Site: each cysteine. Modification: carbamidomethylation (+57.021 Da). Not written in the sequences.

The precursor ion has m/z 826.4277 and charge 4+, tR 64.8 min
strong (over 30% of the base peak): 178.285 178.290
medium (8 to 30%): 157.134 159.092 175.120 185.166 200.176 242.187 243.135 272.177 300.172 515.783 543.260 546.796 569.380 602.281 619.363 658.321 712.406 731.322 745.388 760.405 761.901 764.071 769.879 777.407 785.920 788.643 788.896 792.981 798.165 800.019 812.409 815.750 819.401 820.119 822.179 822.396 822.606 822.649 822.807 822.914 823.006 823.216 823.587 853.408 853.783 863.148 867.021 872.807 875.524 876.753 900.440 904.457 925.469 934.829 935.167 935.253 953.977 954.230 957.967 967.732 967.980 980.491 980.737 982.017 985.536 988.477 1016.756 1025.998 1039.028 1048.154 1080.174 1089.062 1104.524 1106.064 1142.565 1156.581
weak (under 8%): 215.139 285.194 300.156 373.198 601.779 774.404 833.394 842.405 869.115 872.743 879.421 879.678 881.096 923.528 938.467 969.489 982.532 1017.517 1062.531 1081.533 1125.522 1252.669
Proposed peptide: VN(+0.98)GQTGELTLLVDEAELAAREPHIPDLSASR
P(correct): 35%
Could also be: anything else [65%]
Peak labels: y1 (175.120), y7^2 (373.198), y10^2 (546.796), y7 (745.388), y14^2 (760.405), b23^3 (815.750), prec-NH3^4 (822.179), y24^3 (872.807), y26^3 (934.829), y26^3 iso1 (935.167), y19^2 (1039.028), b21^2 (1106.064)

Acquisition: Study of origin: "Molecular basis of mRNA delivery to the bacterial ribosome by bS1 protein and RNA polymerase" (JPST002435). Sample species: Escherichia coli. Recorded for this sample: fraction: peptide SEC fraction 5. The digesting enzyme was trypsin. Tandem mass spectra were obtained on Orbitrap Fusion Lumos by means of HCD fragmentation.